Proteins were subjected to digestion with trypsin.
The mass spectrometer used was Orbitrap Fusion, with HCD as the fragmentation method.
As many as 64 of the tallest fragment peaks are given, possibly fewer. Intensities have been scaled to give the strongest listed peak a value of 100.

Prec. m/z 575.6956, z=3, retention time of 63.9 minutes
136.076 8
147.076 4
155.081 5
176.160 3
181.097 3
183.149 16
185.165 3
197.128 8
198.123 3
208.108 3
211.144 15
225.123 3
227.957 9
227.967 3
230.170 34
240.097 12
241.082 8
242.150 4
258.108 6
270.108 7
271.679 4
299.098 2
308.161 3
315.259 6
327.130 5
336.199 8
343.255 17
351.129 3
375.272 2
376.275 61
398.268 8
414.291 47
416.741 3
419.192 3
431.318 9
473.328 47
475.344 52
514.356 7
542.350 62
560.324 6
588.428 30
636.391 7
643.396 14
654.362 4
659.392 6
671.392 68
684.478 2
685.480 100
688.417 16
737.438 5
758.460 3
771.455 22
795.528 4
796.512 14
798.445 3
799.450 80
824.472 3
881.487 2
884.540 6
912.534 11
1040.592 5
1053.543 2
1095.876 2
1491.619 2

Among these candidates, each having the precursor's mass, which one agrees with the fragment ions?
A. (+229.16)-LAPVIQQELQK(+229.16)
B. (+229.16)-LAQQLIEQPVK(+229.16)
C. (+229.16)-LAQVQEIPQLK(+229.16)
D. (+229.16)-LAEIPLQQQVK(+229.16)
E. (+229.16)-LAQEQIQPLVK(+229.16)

It's E: (+229.16)-LAQEQIQPLVK(+229.16). Match counts for b and y ions: 3 for A, 5 for B, 4 for C, 4 for D and 11 for E.

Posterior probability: 99%
Ion assignments:
685.480: y4
799.450: b5
671.392: b4
542.350: b3
376.275: y1
475.344: y2
414.291: b2
230.170: intact tag
588.428: y3
771.455: a5
343.255: b1
183.149: int. PL-CO
211.144: int. PL
643.396: a4
796.512: y5-NH3
240.097: int. QE-H2O
912.534: b6
514.356: a3
315.259: a1
884.540: a6
258.108: int. QE
1040.592: b7
654.362: b4-NH3
242.150: int. QI